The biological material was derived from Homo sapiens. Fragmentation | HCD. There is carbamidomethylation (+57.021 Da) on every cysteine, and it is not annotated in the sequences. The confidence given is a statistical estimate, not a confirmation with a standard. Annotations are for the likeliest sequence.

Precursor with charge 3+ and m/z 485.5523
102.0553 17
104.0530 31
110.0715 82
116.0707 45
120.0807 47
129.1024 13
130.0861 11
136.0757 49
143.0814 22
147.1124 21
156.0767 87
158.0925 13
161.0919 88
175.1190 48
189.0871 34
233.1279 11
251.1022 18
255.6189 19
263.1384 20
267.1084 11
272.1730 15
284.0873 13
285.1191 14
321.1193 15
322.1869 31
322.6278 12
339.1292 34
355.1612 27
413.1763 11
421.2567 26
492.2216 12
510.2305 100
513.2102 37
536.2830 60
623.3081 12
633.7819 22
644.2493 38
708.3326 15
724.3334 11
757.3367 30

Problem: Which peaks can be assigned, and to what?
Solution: 156.0767 = y1 +H, 285.1191 = y2 +E, 413.1763 = y4 +GA, 510.2305 = y5 +P, 255.6189 = y5 2+, 623.3081 = y6 +L, 633.7819 = y11 2+, 189.0871 = b2 +TS, 267.1084 = y2-H2O, 492.2216 = y5-H2O, 161.0919 = a2, 355.1612 = int. PGAE, 513.2102 = int. PYDH, 644.2493 = int. PYDHM, 757.3367 = int. PYDHML, 102.0553 = E immonium, 104.0530 = M immonium, 110.0715 = H immonium, 136.0757 = Y immonium

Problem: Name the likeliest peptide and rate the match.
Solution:
1. TSPYDHMLPGAEH | 99%

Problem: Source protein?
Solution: 3-mercaptopyruvate sulfurtransferase (MPST, P25325), residues 69 to 81.

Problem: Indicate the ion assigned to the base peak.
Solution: That's y5 at m/z 510.2305, in other words the last 5 residues (PGAEH), charge 1+.

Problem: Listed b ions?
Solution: b2.

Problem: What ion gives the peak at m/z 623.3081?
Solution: m/z 623.3081 is identified as y6, representing the last 6 residues (LPGAEH), charge 1+.